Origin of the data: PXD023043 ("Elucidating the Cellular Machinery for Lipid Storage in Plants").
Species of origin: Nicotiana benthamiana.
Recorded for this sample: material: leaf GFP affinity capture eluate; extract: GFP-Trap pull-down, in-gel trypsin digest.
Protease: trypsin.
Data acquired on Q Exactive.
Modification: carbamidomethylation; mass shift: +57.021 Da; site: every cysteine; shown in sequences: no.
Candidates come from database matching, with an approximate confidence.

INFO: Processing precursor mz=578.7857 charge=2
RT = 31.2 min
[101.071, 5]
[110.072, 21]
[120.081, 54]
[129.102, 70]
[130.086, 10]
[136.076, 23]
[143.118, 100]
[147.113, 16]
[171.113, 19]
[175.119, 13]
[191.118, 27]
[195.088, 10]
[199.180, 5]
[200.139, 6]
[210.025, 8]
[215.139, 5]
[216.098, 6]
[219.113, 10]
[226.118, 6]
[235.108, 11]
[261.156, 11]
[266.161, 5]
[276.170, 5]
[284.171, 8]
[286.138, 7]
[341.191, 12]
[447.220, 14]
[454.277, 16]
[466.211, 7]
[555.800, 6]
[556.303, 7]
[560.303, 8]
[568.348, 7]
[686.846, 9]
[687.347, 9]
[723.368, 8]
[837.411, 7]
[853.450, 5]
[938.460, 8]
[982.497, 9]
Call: AFTNYLGENK
Conf.: 99%
Modifications: none | Monoisotopic mass: 1155.5560 Da | Precursor error: +0.7 ppm | Share of listed intensity explained: 45% | Bond coverage: 7 of 9 | Observed mass: 1155.557 Da
Peak labels: y1 +K = 147.113, y2 +N = 261.156, y4 +GE = 447.220, y5 +L = 560.303, y6 +Y = 723.368, y7 +N = 837.411, y8 +T = 938.460, b2 +AF = 219.113, y1-18 = 129.102, y1-17 = 130.086, a2 = 191.118, imm(F) = 120.081, imm(Y) = 136.076